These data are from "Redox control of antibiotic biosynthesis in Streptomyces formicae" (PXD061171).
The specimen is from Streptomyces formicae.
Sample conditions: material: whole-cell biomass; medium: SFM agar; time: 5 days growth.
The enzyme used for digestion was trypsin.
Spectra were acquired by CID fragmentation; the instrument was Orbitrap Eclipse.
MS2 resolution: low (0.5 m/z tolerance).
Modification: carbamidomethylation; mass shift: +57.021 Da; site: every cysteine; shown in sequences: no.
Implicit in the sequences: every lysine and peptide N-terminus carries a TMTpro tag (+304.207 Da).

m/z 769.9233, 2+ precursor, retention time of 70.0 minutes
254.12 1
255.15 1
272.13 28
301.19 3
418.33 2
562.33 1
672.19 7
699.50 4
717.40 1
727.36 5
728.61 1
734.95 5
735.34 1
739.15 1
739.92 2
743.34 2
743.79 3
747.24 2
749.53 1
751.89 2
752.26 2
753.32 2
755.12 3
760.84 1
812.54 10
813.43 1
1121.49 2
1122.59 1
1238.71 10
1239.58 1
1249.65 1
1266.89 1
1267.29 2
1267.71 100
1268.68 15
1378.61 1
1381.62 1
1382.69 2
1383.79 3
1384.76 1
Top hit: LGSHLPWGDPR (0.99)
Mass error: -0.4 ppm
Matched intensity: 73%
Cleavages seen: 5 of 10
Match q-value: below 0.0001
Measured neutral mass: 1537.832 Da
Order taken from the database: G2-S3, P6-D9, P10-R11
Fragment ions: y2 at 272.13; y6 at 727.36; y10 at 1121.49; b1 at 418.33; b3 at 562.33; b4 at 699.50; b5 at 812.54; b9 at 1267.71; b9-H2O at 1249.65; b5 iso1 at 813.43; y10 iso1 at 1122.59; b9 iso1 at 1268.68